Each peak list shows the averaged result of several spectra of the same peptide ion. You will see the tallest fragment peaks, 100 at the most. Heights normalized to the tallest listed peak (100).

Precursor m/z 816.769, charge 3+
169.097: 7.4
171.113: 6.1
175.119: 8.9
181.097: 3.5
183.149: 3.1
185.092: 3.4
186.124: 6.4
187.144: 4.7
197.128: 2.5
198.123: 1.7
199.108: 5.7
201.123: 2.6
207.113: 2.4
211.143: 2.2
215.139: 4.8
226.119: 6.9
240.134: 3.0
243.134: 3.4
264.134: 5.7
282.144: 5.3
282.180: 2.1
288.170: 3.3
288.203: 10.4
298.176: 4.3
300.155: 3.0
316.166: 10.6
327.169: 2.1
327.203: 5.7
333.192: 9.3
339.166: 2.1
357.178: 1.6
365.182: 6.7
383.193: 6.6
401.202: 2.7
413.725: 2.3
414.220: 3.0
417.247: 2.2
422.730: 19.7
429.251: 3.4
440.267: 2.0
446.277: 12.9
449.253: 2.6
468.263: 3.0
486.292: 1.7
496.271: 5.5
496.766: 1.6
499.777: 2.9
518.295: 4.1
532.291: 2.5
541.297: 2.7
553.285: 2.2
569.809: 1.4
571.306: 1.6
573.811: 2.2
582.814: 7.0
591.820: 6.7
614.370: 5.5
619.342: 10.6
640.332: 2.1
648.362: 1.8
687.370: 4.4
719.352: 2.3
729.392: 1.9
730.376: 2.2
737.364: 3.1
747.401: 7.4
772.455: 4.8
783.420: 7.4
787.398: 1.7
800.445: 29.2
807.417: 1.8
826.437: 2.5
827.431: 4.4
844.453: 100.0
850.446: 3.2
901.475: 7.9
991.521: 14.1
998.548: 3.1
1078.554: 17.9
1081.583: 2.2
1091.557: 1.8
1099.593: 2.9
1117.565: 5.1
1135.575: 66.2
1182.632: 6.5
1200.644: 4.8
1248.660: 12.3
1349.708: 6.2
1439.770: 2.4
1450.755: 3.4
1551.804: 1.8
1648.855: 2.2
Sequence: [+57.0215]-FKLPAWPTTTIGSFPQTTEIR (0.90) or FK[+57.0215]LPAWPTTTIGSFPQTTEIR (0.05)
Formula: C114H174N28O32
Calculated mass: 2447.2849 Da
Matched intensity: 83%
Protein match: 5-methyltetrahydropteroyltriglutamate--homocysteine methyltransferase (metE, P25665)
Species: Escherichia coli
Stretches of unproven order: F1-K2, P4-A5
Fragment ions, assuming the first: 844.453 -> y7 | 1135.575 -> y10 | 800.445 -> b6 | 422.730 -> y7 2+ | 1078.554 -> y9 | 991.521 -> y8 | 446.277 -> b3 | 1248.660 -> y11 | 316.166 -> b2-NH3 | 619.342 -> y5 | 288.203 -> y2 | 333.192 -> b2 | 175.119 -> y1 | 169.097 -> int(PA) | 747.401 -> y6 | 783.420 -> b6-NH3 | 226.119 -> int(PQ) | 591.820 -> b10-H2O 2+ | 1182.632 -> b10-H2O | 1349.708 -> y12 | 171.113 -> int(IG) | 199.108 -> int(PT) | 614.370 -> b5 | 282.144 -> int(PTT-H2O) | 1117.565 -> y10-H2O | 215.139 -> int(TI) | 1200.644 -> b10 | 772.455 -> a6 | 187.144 -> int(TI-CO) | 827.431 -> y7-NH3 | 518.295 -> y4 | 181.097 -> int(PT-H2O) | 429.251 -> b3-NH3 | 243.134 -> int(EI) | 1450.755 -> y13 | 998.548 -> b8 | 183.149 -> int(LP-CO) | 300.155 -> int(PTT) | 468.263 -> int(LPAW) | 414.220 -> y7-NH3 2+ | 1099.593 -> b9 | 499.777 -> b8 2+ | 541.297 -> b9-H2O 2+ | 401.202 -> int(PTTT) | 449.253 -> b7 2+ | 826.437 -> y7-H2O | 197.128 -> int(TI-H2O) | 1439.770 -> b13-H2O | 413.725 -> y7-H2O 2+ | 1081.583 -> b9-H2O | 730.376 -> y6-NH3 | 553.285 -> int(PAWPT) | 1648.855 -> y15 | 417.247 -> y3 | 211.143 -> int(LP) | 327.169 -> int(PQT) | 282.180 -> int(LPA) | 729.392 -> b13 2+ | 648.362 -> b11-H2O 2+ | 1551.804 -> y14 | 198.123 -> int(PQ-CO) | 571.306 -> int(PTTTIG)

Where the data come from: The sample under study is from Escherichia coli. Spectra were acquired by HCD fragmentation.